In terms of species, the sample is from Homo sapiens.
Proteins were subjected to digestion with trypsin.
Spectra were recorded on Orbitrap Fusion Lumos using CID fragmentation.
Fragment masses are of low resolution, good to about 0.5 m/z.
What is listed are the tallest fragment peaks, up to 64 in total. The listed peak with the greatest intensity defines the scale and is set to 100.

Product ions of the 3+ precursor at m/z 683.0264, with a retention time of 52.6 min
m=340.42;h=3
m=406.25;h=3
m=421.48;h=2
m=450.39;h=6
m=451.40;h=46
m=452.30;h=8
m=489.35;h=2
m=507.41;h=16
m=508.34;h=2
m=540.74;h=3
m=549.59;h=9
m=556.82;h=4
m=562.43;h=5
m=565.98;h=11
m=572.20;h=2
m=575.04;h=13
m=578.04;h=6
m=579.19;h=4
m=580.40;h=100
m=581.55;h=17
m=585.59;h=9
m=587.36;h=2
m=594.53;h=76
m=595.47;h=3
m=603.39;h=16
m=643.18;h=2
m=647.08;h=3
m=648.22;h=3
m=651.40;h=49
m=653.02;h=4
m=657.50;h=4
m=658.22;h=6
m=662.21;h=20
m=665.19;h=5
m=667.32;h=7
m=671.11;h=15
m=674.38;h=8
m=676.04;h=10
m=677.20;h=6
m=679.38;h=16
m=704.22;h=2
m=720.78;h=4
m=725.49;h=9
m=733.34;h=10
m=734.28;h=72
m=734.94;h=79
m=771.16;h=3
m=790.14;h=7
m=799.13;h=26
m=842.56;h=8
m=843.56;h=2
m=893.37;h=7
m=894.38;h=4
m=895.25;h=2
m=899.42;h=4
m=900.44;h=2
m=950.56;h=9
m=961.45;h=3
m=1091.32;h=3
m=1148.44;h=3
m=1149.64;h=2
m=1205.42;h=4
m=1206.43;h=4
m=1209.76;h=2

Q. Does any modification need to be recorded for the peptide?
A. Yes, this peptide carries a TMTpro tag on the N-terminus, carbamidomethylation on C5 and a TMTpro tag on K13.

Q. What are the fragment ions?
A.
ion	m/z
y1	451.40
y2	580.40
y3	679.38
y4	842.56
y5	899.42
y7(2+)	549.59
y8(2+)	578.04
y11(2+)	771.16
b1	406.25
b2	507.41
b4	733.34
b5	893.37
b6	950.56
b8(2+)	575.04
b9(2+)	603.39
b11(2+)	734.28
b12(2+)	799.13
y2-H2O	562.43
b2-H2O	489.35
b8-H2O(2+)	565.98
b9-H2O(2+)	594.53
b10-H2O(2+)	676.04
b11-H2O(2+)	725.49
y1+i	452.30
b2+i	508.34
y2+i	581.55
y4+i	843.56
b5+i	894.38
y5+i	900.44

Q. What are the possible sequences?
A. {"(tmtpro)-TTPEC(cam)GPTGYVEK(tmtpro)": "firm, 99%"}

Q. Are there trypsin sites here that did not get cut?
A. Missed cleavages: none.